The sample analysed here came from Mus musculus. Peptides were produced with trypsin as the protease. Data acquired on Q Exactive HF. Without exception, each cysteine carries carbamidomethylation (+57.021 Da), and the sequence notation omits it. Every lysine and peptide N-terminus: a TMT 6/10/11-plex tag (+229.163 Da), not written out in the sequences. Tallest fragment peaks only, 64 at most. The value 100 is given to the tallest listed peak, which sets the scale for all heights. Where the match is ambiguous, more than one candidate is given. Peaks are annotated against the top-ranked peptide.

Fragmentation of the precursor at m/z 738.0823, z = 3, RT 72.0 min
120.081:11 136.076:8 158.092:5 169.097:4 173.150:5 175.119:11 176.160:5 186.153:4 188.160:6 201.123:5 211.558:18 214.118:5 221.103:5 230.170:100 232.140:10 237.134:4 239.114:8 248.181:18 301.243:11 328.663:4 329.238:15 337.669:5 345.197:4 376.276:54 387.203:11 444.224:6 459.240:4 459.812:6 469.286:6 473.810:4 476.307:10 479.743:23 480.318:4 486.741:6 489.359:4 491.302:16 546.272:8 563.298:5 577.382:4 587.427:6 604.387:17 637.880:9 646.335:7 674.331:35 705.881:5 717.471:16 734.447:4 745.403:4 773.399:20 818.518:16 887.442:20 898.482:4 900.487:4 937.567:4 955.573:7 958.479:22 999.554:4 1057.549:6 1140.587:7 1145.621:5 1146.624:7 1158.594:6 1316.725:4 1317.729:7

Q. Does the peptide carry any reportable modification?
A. No, none to report.

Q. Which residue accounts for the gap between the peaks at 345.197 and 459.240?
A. Measured gap 114.043 versus residue mass 114.043: a match to asparagine (N).

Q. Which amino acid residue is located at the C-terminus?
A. That is lysine (K).

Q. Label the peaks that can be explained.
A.
y1 +K	376.276
y2 +D	491.302
y3 +L	604.387
y4 +L	717.471
y5 +T	818.518
y6 +H	955.573
b1 +D	345.197
b2 +N	459.240
b3 +S	546.272
b4 +Q	674.331
b5 +V	773.399
b6 +N	887.442
b7 +A	958.479
b8 +V	1057.549
b9 +T	1158.594
y6-H2O	937.567
y6-H2O++	469.286
b9-H2O	1140.587
a4	646.335
a5	745.403
tag ion	230.170

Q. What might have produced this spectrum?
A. DNSQVNAVTVHTLLDK
Conf.: 0.99

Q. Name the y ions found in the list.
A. y1, y2, y3, y4, y5 and y6.

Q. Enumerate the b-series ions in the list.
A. b1, b2, b3, b4, b5, b6, b7, b8 and b9.

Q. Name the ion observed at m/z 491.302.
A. m/z 491.302, ion y2, the last 2 residues (DK), charge 1+.